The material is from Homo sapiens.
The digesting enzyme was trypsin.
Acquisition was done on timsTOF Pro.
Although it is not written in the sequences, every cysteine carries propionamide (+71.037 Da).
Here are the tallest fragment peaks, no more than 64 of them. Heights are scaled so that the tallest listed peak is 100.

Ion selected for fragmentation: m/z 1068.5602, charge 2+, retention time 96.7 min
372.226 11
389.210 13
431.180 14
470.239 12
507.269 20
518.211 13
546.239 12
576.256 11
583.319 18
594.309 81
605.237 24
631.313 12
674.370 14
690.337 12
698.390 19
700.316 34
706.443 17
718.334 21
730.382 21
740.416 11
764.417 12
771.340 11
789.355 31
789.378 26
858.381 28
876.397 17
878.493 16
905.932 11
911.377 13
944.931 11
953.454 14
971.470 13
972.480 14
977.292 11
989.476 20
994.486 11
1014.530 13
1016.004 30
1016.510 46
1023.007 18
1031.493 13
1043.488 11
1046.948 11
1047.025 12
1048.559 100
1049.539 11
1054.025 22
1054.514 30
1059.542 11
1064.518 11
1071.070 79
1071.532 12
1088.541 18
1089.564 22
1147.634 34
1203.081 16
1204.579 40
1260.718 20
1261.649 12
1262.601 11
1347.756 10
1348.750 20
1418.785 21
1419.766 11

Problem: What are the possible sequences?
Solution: SDLDSSLASLVGNLGISGTTTK (99%)

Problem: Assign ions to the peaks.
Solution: [(431.18, "b4"), (507.27, "y5"), (518.21, "b5"), (594.31, "y6"), (605.24, "b6"), (674.37, "y14++"), (700.32, "b7-H2O"), (718.33, "b7"), (764.42, "y8"), (771.34, "b8-H2O"), (789.36, "b8"), (858.38, "b9-H2O"), (876.40, "b9"), (971.47, "b10-H2O"), (972.48, "b10-H2O isotope"), (989.48, "b10"), (1016.51, "y21-NH3++"), (1048.56, "y11"), (1059.54, "precursor-H2O++"), (1088.54, "b11"), (1147.63, "y12"), (1260.72, "y13"), (1347.76, "y14"), (1418.79, "y15")]

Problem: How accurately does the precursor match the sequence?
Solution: m/z calculated: 1068.5552. Resulting error: +4.7 ppm.